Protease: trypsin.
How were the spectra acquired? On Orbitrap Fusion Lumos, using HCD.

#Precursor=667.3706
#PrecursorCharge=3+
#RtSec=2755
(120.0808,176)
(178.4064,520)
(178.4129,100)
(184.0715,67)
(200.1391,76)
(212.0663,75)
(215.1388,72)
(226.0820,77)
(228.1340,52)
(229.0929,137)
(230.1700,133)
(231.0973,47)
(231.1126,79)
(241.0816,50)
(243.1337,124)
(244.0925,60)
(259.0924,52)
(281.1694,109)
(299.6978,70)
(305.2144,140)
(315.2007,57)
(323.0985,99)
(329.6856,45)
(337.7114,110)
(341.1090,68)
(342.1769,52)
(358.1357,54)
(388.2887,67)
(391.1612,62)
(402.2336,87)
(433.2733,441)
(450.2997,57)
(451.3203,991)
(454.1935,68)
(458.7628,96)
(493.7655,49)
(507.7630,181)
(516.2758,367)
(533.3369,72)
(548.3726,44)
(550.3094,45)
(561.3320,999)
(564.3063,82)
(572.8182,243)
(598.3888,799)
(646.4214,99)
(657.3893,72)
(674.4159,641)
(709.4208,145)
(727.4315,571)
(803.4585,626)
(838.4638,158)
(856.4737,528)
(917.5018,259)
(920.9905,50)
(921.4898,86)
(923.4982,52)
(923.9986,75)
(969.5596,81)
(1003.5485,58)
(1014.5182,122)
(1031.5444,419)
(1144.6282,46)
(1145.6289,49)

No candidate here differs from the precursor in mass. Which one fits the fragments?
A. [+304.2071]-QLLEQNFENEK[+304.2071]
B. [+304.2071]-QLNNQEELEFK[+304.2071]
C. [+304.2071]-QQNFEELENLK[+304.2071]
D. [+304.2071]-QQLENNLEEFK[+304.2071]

Best fit: D

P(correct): 99%
Peak labels: [(120.0808, "F immonium"), (200.1391, "internal NL-CO"), (215.1388, "internal LE-CO"), (226.0820, "internal EN-H2O"), (228.1340, "internal NL"), (229.0929, "internal NN"), (231.0973, "internal EE-CO"), (241.0816, "internal EE-H2O"), (243.1337, "internal LE"), (244.0925, "internal EN"), (259.0924, "internal EE"), (299.6978, "y2++"), (305.2144, "tag ion"), (342.1769, "internal NNL"), (358.1357, "internal ENN"), (433.2733, "b1"), (451.3203, "y1"), (533.3369, "a2"), (561.3320, "b2"), (598.3888, "y2"), (646.4214, "a3"), (657.3893, "b3-NH3"), (674.4159, "b3"), (709.4208, "y3-H2O"), (727.4315, "y3"), (803.4585, "b4"), (838.4638, "y4-H2O"), (856.4737, "y4"), (917.5018, "b5"), (969.5596, "y5"), (1003.5485, "a6"), (1014.5182, "b6-NH3"), (1031.5444, "b6"), (1144.6282, "b7"), (1145.6289, "b7 isotope")]